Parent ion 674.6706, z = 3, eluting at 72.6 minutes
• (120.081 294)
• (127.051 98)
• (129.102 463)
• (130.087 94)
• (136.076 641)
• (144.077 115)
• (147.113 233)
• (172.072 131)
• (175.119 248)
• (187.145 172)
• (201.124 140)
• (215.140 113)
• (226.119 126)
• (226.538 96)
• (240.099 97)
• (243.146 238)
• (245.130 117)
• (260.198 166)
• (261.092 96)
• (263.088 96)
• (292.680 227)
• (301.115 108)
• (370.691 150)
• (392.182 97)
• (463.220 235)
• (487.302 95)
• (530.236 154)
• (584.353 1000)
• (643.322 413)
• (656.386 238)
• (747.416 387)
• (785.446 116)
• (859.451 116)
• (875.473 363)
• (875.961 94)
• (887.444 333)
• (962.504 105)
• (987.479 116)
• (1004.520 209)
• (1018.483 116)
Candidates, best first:
1. ATHGYLPFMEQYPQAIR: 99%
Modifications: none
Monoisotopic mass: 2020.9829 Da
Precursor mass error: +3.5 ppm
Matched intensity: 60%
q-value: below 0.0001
Source protein: Glycoside hydrolase (Ferpe_1204, H9UCP9)
Observed mass: 2020.990 Da
Ion assignments:
• (120.081 294) Imm-F
• (127.051 98) unassigned
• (129.102 463) unassigned
• (130.087 94) unassigned
• (136.076 641) Imm-Y
• (144.077 115) unassigned
• (147.113 233) unassigned
• (172.072 131) unassigned
• (175.119 248) y1
• (187.145 172) unassigned
• (201.124 140) unassigned
• (215.140 113) unassigned
• (226.119 126) int PQ
• (226.538 96) unassigned
• (240.099 97) unassigned
• (243.146 238) unassigned
• (245.130 117) int PF
• (260.198 166) unassigned
• (261.092 96) int ME
• (263.088 96) unassigned
• (292.680 227) y5++
• (301.115 108) unassigned
• (370.691 150) b7++
• (392.182 97) unassigned
• (463.220 235) unassigned
• (487.302 95) y4
• (530.236 154) b5
• (584.353 1000) y5
• (643.322 413) b6
• (656.386 238) unassigned
• (747.416 387) y6
• (785.446 116) unassigned
• (859.451 116) a8
• (875.473 363) y7
• (875.961 94) unassigned
• (887.444 333) b8
• (962.504 105) unassigned
• (987.479 116) unassigned
• (1004.520 209) y8
• (1018.483 116) b9

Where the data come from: Species sampled: Fervidobacterium pennivorans DSM 9078. Digest: trypsin. Recorded on Orbitrap Exploris 480.